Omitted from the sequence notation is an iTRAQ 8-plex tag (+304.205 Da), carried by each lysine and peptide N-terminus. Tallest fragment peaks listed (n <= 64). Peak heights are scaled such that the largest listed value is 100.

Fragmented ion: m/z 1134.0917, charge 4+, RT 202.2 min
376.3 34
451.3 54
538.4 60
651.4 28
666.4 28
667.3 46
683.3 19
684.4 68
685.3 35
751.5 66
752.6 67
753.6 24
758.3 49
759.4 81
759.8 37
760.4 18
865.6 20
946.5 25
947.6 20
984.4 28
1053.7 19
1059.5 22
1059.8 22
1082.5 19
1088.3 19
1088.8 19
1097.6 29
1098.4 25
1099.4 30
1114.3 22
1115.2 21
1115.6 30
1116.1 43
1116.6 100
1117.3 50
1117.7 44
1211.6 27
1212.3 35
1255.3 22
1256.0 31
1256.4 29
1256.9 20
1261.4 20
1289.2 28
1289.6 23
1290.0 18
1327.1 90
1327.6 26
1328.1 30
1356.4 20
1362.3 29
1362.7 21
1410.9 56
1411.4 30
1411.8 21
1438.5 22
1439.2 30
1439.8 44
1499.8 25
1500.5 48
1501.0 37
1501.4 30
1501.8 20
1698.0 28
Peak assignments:
752.6	y_4
538.4	y_2
451.3	y_1
376.3	a_1
651.4	y_3
753.6	y_4 isotope
865.6	y_5
1053.7	y_7
Possible identities:
1. VDNALQSGNSQESVTEQDSKDSTYSLSSTLTLSK at M+1 - less likely, 25%
2. VDN(+0.98)ALQSGNSQESVTEQDSKDSTYSLSSTLTLSK - less likely, 10%
3. VDNALQ(+0.98)SGNSQESVTEQDSKDSTYSLSSTLTLSK - less likely, 10%
Observed mass: 4532.338 Da (M+1 peak)

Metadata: Taxon: Mus musculus. Experimental condition: material: brain; treatment: in vivo formaldehyde crosslinking (transcardiac perfusion); extract: anti-PrP immunoprecipitation eluate (HuM-D18 Fab), tryptic peptides. For digestion, trypsin was used. Run on Orbitrap Fusion, fragmented with CID. Expect fragment mass errors of up to 0.5 m/z.